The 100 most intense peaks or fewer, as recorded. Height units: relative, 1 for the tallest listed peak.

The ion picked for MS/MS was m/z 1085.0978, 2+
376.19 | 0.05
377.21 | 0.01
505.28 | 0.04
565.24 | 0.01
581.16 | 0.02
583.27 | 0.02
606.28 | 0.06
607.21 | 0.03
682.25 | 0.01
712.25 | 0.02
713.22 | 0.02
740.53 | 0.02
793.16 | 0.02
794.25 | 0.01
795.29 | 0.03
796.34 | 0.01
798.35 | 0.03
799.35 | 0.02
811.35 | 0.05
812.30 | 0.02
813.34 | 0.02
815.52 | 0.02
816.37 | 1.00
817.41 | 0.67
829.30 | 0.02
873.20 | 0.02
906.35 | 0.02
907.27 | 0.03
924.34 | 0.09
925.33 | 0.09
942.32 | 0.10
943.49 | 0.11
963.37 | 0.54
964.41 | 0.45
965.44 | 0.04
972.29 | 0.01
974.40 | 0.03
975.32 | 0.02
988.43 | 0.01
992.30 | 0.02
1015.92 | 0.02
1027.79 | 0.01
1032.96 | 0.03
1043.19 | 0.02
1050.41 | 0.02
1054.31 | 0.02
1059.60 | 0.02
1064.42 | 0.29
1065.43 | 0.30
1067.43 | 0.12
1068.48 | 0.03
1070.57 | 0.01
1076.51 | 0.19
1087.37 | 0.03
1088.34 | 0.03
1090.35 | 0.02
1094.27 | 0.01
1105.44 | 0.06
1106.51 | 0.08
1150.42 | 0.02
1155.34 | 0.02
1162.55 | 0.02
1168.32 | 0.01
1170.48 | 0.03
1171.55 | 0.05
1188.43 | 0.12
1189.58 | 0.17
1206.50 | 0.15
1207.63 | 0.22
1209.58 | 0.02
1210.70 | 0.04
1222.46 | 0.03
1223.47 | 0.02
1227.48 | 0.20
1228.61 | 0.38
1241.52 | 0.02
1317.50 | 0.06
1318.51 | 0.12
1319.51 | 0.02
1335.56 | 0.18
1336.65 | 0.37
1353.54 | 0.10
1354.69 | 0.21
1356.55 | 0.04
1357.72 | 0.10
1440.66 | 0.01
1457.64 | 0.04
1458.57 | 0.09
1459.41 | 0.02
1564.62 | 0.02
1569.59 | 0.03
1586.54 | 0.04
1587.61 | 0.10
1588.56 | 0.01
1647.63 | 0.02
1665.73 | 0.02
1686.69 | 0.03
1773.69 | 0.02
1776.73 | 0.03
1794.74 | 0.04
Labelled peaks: y1 376.19 | y2 505.28 | y3 606.28 | y5 816.37 | y6 963.37 | y7 1064.42 | y8 1227.48 | y9 1356.55 | y10 1457.64 | y11 1586.54 | y14++ 943.49 | b6 583.27 | b7 712.25 | b9 942.32 | b10 1105.44 | b11 1206.50 | b12 1353.54 | y5-H2O 798.35 | y8-H2O 1209.58 | y11-NH3 1569.59 | b6-H2O 565.24 | b8-H2O 795.29 | b9-H2O 924.34 | b9-NH3 925.33 | b10-H2O 1087.37 | b10-NH3 1088.34 | b11-H2O 1188.43 | b12-H2O 1335.56 | b16-NH3 1776.73 | y1 13C 377.21 | y3 13C 607.21 | b8-H2O 13C 796.34 | y5 13C 817.41
Proposed sequence: VLALSVETEYTFPLTEK(tmt)
Confidence: 0.99
Modified residues: a TMT 6/10/11-plex tag on K17; Mass error: -0.4 ppm; Intensity explained: 51%; Bond coverage: 11 of 16; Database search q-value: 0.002; Protein: Large ribosomal subunit protein uL10 (Rplp0, P14869); Protein positions: 248-264

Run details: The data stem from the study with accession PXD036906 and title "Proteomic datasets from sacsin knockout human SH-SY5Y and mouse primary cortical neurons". Sample: Mus musculus. Peptides were generated by digestion with trypsin. These are CID spectra. Fragment masses are of low resolution, good to about 0.5 m/z.